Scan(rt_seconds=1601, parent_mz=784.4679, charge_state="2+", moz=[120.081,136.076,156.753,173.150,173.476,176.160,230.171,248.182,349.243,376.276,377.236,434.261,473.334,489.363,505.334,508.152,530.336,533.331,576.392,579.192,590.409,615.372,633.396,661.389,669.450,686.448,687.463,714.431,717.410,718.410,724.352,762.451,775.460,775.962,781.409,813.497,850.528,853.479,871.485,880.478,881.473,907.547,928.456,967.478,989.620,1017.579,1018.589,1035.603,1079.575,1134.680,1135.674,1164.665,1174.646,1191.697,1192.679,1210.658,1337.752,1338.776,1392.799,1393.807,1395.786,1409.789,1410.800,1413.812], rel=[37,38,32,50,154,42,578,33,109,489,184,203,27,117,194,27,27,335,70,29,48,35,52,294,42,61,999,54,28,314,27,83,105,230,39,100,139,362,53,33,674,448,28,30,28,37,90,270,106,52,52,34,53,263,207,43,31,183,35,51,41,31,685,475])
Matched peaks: 376.28 -> y1, 489.36 -> y2, 590.41 -> y3, 687.46 -> y4, 850.53 -> y5, 907.55 -> y6, 1035.60 -> y7, 1134.68 -> y8, 1191.70 -> y9, 377.24 -> b1, 434.26 -> b2, 533.33 -> b3, 661.39 -> b4, 718.41 -> b5, 881.47 -> b6, 1079.58 -> b8, 669.45 -> y4-H2O, 1018.59 -> y7-NH3, 1174.65 -> b9-H2O, 349.24 -> a1, 505.33 -> a3, 633.40 -> a4, 853.48 -> a6, 775.46 -> precursor-H2O++, 775.96 -> precursor-NH3++, 120.08 -> Imm-F, 136.08 -> Imm-Y, 230.17 -> tag ion, 1135.67 -> y8 iso1
Leading candidate: [+229.1629]-FGVQGYPTLK[+229.1629] (confident)
Calculated mass: 1566.9176 Da
Mass error: +2.4 ppm
Cleavages seen: 9 of 9
Protein match: Protein disulfide-isomerase (PDI, O48949)
Organism: Chlamydomonas reinhardtii
Residues whose order the peaks leave open: none

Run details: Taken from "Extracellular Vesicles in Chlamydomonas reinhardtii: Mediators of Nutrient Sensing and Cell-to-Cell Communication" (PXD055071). Species of origin: Chlamydomonas reinhardtii. Sample details: material: extracellular vesicles from culture medium. Proteolytic enzyme: trypsin. The instrument was Orbitrap Fusion, and the fragmentation method was HCD.